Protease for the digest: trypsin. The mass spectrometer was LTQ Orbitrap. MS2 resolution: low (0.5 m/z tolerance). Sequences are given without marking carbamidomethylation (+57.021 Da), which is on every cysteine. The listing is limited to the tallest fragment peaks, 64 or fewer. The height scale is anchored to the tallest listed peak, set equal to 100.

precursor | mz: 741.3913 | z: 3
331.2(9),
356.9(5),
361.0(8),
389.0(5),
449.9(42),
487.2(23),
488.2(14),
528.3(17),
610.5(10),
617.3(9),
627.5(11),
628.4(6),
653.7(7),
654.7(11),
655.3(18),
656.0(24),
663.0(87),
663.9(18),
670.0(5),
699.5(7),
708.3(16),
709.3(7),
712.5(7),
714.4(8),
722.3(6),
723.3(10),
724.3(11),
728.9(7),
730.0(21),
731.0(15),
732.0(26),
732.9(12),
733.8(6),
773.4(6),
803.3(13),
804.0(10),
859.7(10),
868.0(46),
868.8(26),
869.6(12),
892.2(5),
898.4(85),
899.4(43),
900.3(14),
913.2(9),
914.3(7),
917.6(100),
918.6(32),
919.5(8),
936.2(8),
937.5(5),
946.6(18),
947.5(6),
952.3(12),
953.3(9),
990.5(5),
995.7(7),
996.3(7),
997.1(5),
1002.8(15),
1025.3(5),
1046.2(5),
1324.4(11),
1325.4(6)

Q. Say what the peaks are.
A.
331.2,y3
389.0,b4
449.9,y9++
487.2,y5
617.3,b6
627.5,b12++
653.7,b13-H2O++
655.3,y13++
663.0,b13++
714.4,y7
868.0,y17++
898.4,y9
899.4,y9 isotope
913.2,b9
914.3,b9 isotope
917.6,y18++
937.5,b19-H2O++
946.6,b19++
1002.8,y20++
1046.2,y21++
1324.4,b13
1325.4,b13 isotope

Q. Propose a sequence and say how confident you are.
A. MSGIVEKPAPENAPSNLGVVGR, 0.99

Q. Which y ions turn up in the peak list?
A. y3, y5, y7, y9, y13, y17, y18, y20 and y21.

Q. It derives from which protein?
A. UTP--glucose-1-phosphate uridylyltransferase (galU, A0A7X2HLR6, Ralstonia pickettii), residues 188 to 209.

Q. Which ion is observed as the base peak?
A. The signal at m/z 917.6 is annotated y18++: the last 18 residues (VEKPAPENAPSNLGVVGR), charge 2+.

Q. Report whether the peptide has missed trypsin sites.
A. Zero.